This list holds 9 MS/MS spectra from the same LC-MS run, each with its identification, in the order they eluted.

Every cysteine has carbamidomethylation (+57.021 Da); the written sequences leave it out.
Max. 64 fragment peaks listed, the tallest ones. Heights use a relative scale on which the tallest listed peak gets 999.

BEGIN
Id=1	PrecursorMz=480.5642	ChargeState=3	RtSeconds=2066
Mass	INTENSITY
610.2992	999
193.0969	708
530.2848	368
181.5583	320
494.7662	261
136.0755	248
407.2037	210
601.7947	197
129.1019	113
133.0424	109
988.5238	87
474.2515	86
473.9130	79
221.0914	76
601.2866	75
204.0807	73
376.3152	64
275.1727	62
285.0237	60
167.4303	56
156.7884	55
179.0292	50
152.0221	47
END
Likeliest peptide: GYCASCQKPIAGK
Estimated confidence: 90%
Modified residues: only the fixed ones
Observed mass: 1438.671 Da
Assignments: {"129.1019": "y1-H2O", "133.0424": "Imm-C(cam)", "136.0755": "Imm-Y", "193.0969": "a2", "221.0914": "b2", "275.1727": "y3", "407.2037": "y11^3", "494.7662": "y9^2", "530.2848": "y10^2", "610.2992": "y11^2", "988.5238": "y9"}

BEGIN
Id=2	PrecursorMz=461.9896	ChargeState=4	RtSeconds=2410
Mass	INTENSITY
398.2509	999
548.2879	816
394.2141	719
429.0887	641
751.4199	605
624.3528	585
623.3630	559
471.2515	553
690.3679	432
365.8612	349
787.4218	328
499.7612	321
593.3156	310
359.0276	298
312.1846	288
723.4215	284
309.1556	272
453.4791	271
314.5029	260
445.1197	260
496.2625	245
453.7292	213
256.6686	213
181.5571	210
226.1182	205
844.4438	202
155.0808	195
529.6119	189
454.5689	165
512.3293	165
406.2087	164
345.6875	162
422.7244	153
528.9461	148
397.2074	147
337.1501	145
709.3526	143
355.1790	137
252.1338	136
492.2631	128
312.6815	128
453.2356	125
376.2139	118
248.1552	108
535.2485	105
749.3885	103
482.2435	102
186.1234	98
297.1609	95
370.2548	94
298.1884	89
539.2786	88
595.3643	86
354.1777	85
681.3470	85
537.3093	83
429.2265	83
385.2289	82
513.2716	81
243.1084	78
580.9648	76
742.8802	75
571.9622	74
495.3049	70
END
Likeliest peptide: NQQITHANNTVSSFKR
Estimated confidence: 90%
Modified residues: none
Observed mass: 1843.929 Da
Assignments: {"243.1084": "b2", "312.6815": "y5^2", "397.2074": "b7^2", "454.5689": "y12^3", "492.2631": "y13^3", "537.3093": "y4", "624.3528": "y5", "681.3470": "y12^2", "723.4215": "y6"}

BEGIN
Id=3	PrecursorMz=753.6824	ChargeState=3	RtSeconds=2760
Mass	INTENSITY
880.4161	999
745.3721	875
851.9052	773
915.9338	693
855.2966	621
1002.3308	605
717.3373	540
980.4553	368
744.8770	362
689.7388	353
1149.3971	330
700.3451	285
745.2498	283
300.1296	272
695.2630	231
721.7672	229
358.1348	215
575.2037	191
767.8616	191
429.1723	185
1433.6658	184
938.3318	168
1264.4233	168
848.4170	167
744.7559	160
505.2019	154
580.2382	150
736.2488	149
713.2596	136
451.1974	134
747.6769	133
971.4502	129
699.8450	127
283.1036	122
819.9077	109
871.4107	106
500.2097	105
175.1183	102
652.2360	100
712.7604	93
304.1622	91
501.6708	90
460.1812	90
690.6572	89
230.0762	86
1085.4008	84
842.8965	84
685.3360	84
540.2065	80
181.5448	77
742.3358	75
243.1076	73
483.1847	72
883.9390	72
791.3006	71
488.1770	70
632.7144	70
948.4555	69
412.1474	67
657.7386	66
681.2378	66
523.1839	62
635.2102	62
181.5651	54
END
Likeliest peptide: NGQEAGPATPTSTTSHM(ox)LASER
Estimated confidence: 90%
Modified residues: oxidation on M17
Observed mass: 2258.025 Da
Assignments: {"175.1183": "y1", "283.1036": "b3-NH3", "300.1296": "b3", "304.1622": "y2", "412.1474": "b4-NH3", "429.1723": "b4", "483.1847": "b5-NH3", "500.2097": "b5", "540.2065": "b6-NH3", "685.3360": "y13-CH4SO^2", "717.3373": "y13^2", "747.6769": "p-H2O^3", "767.8616": "y14^2", "819.9077": "y16-CH4SO^2", "842.8965": "y16-H2O^2", "848.4170": "y17-CH4SO^2", "851.9052": "y16^2", "871.4107": "y17-H2O^2", "880.4161": "y17^2", "883.9390": "y18-CH4SO^2", "915.9338": "y18^2", "948.4555": "y19-CH4SO^2", "971.4502": "y19-H2O^2", "980.4553": "y19^2", "1433.6658": "y13"}
Further peaks fit a co-eluting peptide: GANDFM(ox)CDEM(ox)ER, 2+, precursor 753.77. Ions: b3 243.1076, b4 358.1348, y3 451.1974, b5 505.2019, y4 580.2382, b6 652.2360, y5 695.2630, y6 855.2966, y7 1002.3308, y8 1149.3971, y9 1264.4233

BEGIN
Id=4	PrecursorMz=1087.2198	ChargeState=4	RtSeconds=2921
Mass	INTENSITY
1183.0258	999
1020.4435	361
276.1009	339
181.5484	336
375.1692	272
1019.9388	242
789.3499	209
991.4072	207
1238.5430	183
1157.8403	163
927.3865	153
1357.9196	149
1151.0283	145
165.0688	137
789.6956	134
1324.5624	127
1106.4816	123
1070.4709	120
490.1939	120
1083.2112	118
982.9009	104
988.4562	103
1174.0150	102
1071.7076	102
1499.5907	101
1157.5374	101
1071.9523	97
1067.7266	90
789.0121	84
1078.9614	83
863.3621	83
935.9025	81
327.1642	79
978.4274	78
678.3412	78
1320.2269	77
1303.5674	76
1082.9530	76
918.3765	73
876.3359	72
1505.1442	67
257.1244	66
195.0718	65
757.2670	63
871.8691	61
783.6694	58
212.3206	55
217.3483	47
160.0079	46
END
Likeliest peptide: M(ox)QVDQEEPHTEEQQQQPQTPAENKAESEEM(ox)ETSQAGSK
Estimated confidence: 90%
Modified residues: oxidation on M1 and oxidation on M30
Observed mass: 4344.850 Da
Assignments: {"257.1244": "int. QQ", "276.1009": "b2", "327.1642": "int. PQT", "375.1692": "b3", "490.1939": "b4", "678.3412": "y7", "789.0121": "y22^3", "789.3499": "y22^3 isotope", "863.3621": "b14^2", "876.3359": "b7", "918.3765": "b15-H2O^2", "927.3865": "b15^2", "935.9025": "y17^2", "982.9009": "b16-NH3^2", "991.4072": "b16^2", "1019.9388": "y19^2", "1020.4435": "y19^2 isotope", "1070.4709": "y20^2", "1082.9530": "p-NH3^4", "1083.2112": "p-NH3^4 isotope", "1151.0283": "y22-CH4SO^2", "1174.0150": "y22-H2O^2", "1183.0258": "y22^2", "1238.5430": "b21^2", "1324.5624": "y35^3", "1499.5907": "y14"}

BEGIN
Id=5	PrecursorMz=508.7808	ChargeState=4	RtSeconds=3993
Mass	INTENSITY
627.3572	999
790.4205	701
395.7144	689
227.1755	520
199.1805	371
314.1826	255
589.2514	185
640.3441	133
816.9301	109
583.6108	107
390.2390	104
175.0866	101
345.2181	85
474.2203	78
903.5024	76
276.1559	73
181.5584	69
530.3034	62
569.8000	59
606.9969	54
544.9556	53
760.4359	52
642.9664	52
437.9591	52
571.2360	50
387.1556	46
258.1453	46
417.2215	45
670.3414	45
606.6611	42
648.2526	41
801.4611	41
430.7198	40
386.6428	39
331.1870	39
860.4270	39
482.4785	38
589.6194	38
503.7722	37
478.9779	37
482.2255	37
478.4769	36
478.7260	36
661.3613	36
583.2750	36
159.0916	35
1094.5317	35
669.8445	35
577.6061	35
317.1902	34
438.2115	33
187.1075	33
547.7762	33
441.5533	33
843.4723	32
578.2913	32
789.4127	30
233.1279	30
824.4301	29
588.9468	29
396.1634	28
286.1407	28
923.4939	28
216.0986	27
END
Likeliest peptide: LTGKPSQILPHPELCSVR
Estimated confidence: 90%
Modified residues: only the fixed ones
Observed mass: 2031.094 Da
Assignments: {"430.7198": "y7^2", "544.9556": "y14^3", "547.7762": "y9^2", "606.6611": "y16^3", "606.9969": "y16^3 isotope", "640.3441": "y17^3", "816.9301": "y14^2", "860.4270": "y7", "1094.5317": "y9"}

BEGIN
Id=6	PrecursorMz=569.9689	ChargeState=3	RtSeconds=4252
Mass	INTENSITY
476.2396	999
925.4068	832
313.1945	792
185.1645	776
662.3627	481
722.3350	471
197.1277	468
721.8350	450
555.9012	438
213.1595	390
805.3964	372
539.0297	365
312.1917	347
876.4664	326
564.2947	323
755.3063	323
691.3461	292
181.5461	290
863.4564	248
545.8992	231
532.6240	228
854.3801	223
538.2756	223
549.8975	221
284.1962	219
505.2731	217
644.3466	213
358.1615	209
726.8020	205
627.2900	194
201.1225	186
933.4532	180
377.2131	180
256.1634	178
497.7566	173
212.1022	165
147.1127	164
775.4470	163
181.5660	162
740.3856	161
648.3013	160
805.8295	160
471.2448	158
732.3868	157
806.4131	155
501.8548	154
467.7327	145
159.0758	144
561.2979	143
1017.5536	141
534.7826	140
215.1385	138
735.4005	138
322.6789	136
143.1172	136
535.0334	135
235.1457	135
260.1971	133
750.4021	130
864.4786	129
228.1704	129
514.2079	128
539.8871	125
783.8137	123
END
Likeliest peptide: RVFSATLQNWQTTR
Estimated confidence: 90%
Modified residues: none
Observed mass: 1706.885 Da
Assignments: {"322.6789": "b6-H2O^2", "377.2131": "y3", "505.2731": "y4", "564.2947": "p-NH3^3", "644.3466": "b6-H2O", "662.3627": "b6", "691.3461": "y5", "775.4470": "b7", "805.3964": "y6", "933.4532": "y7", "1017.5536": "b9"}

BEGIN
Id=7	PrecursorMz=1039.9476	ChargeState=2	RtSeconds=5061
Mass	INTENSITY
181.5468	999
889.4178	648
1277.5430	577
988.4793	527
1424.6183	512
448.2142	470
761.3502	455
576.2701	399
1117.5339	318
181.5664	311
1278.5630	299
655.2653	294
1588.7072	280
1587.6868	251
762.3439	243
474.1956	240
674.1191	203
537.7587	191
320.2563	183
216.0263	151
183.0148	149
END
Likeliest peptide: ADTGFYFCEVQNAQGSER
Estimated confidence: 99%
Modified residues: only the fixed ones
Observed mass: 2077.881 Da
Assignments: {"448.2142": "y4", "474.1956": "b5-H2O", "576.2701": "y5", "655.2653": "b6", "761.3502": "y7", "889.4178": "y8", "988.4793": "y9", "1117.5339": "y10", "1277.5430": "y11", "1424.6183": "y12", "1587.6868": "y13"}

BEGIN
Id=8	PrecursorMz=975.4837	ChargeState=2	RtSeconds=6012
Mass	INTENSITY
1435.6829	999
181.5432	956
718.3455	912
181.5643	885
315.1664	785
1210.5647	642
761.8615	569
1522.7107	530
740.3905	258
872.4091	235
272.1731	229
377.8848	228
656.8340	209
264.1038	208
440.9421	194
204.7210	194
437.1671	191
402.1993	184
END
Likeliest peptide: NSLLSPGAPTSEFFTEPR
Estimated confidence: 90%
Modified residues: none
Observed mass: 1948.953 Da
Assignments: {"272.1731": "y2", "315.1664": "b3", "718.3455": "y13^2", "740.3905": "b8", "761.8615": "y14^2", "1210.5647": "y10", "1435.6829": "y13", "1522.7107": "y14"}

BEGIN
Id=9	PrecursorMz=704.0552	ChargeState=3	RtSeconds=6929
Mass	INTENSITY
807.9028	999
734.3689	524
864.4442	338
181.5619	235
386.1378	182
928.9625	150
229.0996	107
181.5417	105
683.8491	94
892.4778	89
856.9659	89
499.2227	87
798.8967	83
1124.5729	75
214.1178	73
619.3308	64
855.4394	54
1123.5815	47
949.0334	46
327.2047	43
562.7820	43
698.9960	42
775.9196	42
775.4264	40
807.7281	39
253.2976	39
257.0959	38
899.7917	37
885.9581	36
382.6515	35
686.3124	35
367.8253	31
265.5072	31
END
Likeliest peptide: VNIAYAINKPFPFFEALR
Estimated confidence: 90%
Modified residues: none
Observed mass: 2109.144 Da
Assignments: {"214.1178": "b2", "327.2047": "b3", "775.4264": "y13^2", "856.9659": "y14^2", "892.4778": "y15^2", "949.0334": "y16^2", "1123.5815": "y9"}

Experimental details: Species: Mus musculus. Immortalized mouse bone-marrow-derived macrophages were stimulated with hexa-acylated Kdo2-lipid A or tetra-acylated lipid IVa extracellularly, by transfection, or by Pam3CSK4 priming followed by transfection (non-canonical inflammasome stimulation), and profiled by label-free proteomics. These runs are a pilot comparing acyloxyacyl hydrolase (AOAH) knockout and wild-type macrophages under double stimulation with Kdo2-lipid A. The sample: strain: immortalized bone-marrow-derived macrophages (iBMDM); material: cells; genotype: wild type; treatment: Pam3CSK4 priming then transfected Kdo2-lipid A (double stimulation); time: 6 h priming then 24 h transfection. Proteolysis was carried out with trypsin. For these measurements the instrument was LTQ Orbitrap Elite and fragmentation was done by HCD.